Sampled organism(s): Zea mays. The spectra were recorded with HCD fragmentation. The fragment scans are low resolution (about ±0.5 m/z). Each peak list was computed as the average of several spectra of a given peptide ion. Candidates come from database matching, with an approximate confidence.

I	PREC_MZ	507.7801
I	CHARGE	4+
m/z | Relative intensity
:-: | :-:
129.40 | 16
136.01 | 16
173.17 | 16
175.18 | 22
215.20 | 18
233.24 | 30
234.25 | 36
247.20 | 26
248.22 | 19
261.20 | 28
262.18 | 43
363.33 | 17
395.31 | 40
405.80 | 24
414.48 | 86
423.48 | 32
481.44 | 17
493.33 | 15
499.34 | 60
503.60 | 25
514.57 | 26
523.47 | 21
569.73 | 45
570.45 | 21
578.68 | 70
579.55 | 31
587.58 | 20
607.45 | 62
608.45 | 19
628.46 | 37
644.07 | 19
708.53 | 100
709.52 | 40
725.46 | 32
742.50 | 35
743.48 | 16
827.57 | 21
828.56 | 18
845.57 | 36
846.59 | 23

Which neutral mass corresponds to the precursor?
With 1.00728 as the proton mass, (m/z − 1.00728) × 4 = 2027.091 Da.

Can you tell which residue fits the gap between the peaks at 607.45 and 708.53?
Measured gap 101.08 versus residue mass 101.05: a match to threonine (T).

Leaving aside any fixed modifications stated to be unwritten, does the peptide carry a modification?
No modifications to list.

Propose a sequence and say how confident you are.
RKVDENLQSLHTVLYGR
Estimated confidence: 99%

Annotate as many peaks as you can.
175.18: y1
395.31: y3
607.45: y5
708.53: y6
845.57: y7
423.48: y7 2+
523.47: y9 2+
587.58: y10 2+
644.07: y11 2+
499.34: b4
628.46: b5
742.50: b6
215.20: y2-NH3
514.57: y9-H2O 2+
481.44: b4-H2O
725.46: b6-NH3
827.57: y7-H2O or a7
503.60: parent-H2O 4+
608.45: y5 isotope
709.52: y6 isotope
743.48: b6 isotope
846.59: y7 isotope

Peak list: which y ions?
y1, y3, y5, y6, y7, y9, y10 and y11.

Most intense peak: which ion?
m/z 708.53, ion y6, the last 6 residues (TVLYGR), charge 1+.

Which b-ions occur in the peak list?
b4, b5 and b6.

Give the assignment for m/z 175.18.
The peak at m/z 175.18 is y1: the last residue (R), charge 1+.